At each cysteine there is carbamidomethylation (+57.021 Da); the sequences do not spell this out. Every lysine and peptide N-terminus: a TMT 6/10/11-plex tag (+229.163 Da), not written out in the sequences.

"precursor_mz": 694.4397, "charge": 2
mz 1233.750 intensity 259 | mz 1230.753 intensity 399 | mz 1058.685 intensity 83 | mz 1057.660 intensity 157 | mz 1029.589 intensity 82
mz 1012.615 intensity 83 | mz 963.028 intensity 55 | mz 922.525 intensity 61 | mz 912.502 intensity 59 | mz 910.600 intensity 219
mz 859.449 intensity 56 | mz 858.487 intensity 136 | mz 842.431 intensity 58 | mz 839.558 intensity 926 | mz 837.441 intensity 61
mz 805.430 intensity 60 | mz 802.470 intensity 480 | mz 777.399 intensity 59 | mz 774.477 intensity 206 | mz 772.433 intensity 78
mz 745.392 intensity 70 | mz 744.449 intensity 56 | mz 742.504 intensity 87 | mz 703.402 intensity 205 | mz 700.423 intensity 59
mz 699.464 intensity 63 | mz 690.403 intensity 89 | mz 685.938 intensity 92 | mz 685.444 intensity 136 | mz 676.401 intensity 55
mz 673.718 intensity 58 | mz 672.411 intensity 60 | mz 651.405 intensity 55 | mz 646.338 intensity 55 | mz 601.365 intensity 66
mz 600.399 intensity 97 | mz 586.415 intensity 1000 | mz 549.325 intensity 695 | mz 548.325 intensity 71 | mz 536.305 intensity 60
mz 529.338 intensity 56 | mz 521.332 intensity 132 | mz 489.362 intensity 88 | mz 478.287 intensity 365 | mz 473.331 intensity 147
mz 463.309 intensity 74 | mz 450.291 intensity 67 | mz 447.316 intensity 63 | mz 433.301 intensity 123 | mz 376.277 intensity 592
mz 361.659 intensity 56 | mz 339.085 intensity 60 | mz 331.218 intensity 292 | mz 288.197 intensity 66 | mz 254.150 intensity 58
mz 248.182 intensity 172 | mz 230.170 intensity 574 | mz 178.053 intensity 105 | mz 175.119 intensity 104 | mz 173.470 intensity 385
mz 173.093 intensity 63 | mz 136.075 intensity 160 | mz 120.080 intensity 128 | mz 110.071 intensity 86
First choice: TFAPGVPLK
Probability correct: 99%
PTMs: only the fixed ones | Error: +0.6 ppm | Matched intensity: 61% | Backbone bonds with an ion: 8 of 8 | Source protein: Aconitate hydratase, mitochondrial (CHLRE_01g042750v5, A0A2K3E7I5) | Location: 775-783 | Protein's organism: Chlamydomonas reinhardtii
Peak identities: 120.080 = imm. F, 230.170 = cleaved tag, 254.150 = int. PGV, 331.218 = b1, 376.277 = y1, 450.291 = a2, 478.287 = b2, 489.362 = y2, 521.332 = a3, 529.338 = y8 2+, 549.325 = b3, 586.415 = y3, 685.444 = precursor-H2O 2+, 703.402 = b5, 742.504 = y5, 774.477 = a6, 802.470 = b6, 839.558 = y6, 910.600 = y7, 1012.615 = b8, 1057.660 = y8

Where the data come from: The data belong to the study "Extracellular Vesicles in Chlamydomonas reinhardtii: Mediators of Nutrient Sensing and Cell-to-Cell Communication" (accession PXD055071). Species: Chlamydomonas reinhardtii. Recorded for this sample: material: extracellular vesicles from culture medium. The digest was prepared with trypsin. These are HCD spectra acquired on Orbitrap Fusion.